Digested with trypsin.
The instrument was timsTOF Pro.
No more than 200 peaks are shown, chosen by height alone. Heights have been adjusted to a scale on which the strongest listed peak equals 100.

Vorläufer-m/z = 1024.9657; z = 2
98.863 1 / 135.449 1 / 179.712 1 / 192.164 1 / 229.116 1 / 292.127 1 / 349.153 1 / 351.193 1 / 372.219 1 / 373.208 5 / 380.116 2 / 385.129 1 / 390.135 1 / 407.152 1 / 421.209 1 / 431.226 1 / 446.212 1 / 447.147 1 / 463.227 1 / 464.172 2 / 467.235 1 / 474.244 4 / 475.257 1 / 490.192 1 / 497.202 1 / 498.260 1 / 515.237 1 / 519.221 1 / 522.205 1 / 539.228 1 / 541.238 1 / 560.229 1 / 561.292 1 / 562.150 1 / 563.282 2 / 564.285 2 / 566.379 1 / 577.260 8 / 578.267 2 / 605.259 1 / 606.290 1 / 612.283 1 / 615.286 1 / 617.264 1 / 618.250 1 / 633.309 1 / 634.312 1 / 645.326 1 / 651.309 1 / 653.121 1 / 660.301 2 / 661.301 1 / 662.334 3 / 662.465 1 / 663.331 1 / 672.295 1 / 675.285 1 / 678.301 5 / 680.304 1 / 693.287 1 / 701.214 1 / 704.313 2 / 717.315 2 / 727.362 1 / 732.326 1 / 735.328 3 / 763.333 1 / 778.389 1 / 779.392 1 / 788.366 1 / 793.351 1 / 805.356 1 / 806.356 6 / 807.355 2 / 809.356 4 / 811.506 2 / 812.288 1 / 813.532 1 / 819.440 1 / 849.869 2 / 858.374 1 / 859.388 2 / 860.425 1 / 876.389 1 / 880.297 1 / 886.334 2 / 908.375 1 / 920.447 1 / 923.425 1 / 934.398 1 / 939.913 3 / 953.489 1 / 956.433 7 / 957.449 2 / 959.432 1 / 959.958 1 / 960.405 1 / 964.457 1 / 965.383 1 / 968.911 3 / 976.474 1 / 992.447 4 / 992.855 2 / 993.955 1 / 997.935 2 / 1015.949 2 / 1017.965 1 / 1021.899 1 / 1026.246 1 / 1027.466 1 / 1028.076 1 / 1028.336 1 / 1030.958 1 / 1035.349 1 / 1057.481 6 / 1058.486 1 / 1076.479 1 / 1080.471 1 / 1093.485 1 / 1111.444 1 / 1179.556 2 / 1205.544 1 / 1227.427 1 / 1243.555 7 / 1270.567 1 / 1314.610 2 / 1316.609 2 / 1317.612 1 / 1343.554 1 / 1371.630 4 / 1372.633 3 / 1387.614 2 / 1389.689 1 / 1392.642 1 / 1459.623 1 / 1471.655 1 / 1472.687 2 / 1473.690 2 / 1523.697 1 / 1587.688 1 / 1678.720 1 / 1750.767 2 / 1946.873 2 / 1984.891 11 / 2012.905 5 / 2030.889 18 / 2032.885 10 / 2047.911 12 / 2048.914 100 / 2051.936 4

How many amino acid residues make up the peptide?
Residues: 18.

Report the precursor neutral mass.
That works out to 2047.917 Da: (m/z − 1.00728) × 2.

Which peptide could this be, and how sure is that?
LGYQDTGAWTFM(+15.99)TSTPEK
ID confidence: secure, 99%

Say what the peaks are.
373.21 (y3+), 407.15 (internal YQD), 497.20 (internal TFM(+15.99)T), 560.23 (b5-NH3+), 561.29 (y5+), 577.26 (b5+), 578.27 (b5+ 13C), 660.30 (b6-H2O+), 661.30 (b6-H2O+ 13C), 662.33 (y6+), 678.30 (b6+), 717.32 (b7-H2O+), 735.33 (b7+), 788.37 (b8-H2O+), 806.36 (b8+), 807.36 (b8+ 13C), 809.36 (y7+), 849.87 (y15-NH3++), 858.37 (y15++), 939.91 (y16++), 956.43 (y8+), 959.43 (y17-H2O++), 992.45 (b9+), 1015.95 (precursor-H2O++), 1057.48 (y9+), 1058.49 (y9+ 13C), 1076.48 (b10-NH3+), 1093.49 (b10+), 1243.56 (y10+), 1314.61 (y11+), 1371.63 (y12+), 1372.63 (y12+ 13C), 1387.61 (b12+), 1472.69 (y13+), 1473.69 (y13+ 13C), 1523.70 (y14-CH4SO+), 1587.69 (y14+), 2048.91 (precursor+)

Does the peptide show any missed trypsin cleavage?
Missed cleavages: none.